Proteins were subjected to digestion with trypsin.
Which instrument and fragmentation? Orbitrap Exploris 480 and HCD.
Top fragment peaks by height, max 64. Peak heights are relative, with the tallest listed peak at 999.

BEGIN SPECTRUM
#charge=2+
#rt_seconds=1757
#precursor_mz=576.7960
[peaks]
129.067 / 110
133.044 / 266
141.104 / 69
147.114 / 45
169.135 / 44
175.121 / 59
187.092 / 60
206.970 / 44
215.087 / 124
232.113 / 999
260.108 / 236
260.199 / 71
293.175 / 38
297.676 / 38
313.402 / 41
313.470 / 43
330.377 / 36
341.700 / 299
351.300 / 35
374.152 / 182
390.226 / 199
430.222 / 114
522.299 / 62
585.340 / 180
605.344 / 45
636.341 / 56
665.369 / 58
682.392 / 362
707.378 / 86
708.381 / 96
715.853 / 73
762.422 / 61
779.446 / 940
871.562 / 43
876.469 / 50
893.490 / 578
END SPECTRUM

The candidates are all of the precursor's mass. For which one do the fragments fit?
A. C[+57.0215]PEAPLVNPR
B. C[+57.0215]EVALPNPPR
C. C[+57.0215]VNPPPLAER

C, namely C[+57.0215]VNPPPLAER. In terms of matched b and y ions, the counts are 1 for A, 1 for B and 10 for C.

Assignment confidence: secure, 99%
Peak labels: a1 at 133.044, y1 at 175.121, a2 at 232.113, b2 at 260.108, y5^2+ at 293.175, y6^2+ at 341.700, b3 at 374.152, y7^2+ at 390.226, y5 at 585.340, y6-17 at 665.369, y6 at 682.392, y7-17 at 762.422, y7 at 779.446, y8-17 at 876.469, y8 at 893.490